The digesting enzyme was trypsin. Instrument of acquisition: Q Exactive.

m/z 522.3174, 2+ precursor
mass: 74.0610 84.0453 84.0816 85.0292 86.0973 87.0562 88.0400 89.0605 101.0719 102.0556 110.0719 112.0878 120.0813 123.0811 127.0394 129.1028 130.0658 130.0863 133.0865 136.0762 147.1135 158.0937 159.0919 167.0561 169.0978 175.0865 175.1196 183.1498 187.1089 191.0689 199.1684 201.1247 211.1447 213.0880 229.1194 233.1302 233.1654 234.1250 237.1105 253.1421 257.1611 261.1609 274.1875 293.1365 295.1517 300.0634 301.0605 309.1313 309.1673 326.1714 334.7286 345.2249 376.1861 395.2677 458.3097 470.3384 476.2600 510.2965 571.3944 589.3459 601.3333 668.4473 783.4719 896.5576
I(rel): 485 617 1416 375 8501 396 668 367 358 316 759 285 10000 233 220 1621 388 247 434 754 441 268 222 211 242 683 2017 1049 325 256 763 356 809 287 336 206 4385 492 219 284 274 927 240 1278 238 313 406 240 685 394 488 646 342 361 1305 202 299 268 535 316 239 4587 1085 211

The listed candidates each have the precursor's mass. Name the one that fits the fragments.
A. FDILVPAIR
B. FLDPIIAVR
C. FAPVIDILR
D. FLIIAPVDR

B fits best. Compare the matched b and y ions: 5 for A, 11 for B, 2 for C and 4 for D.

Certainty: 0.99
Marked peaks: 86.0973 Imm-L/I, 88.0400 Imm-D, 112.0878 Imm-R-NH3, 120.0813 Imm-F, 158.0937 y1-NH3+, 175.1196 y1+, 183.1498 int(PI-CO), 201.1247 int(LD-CO), 211.1447 int(PI), 213.0880 int(DP), 229.1194 int(LD), 233.1654 a2+, 257.1611 y2-NH3+, 261.1609 b2+, 274.1875 y2+, 326.1714 int(LDP), 334.7286 y6++, 345.2249 y3+, 376.1861 b3+, 395.2677 int(PIIA), 458.3097 y4+, 571.3944 y5+, 668.4473 y6+, 783.4719 y7+, 896.5576 y8+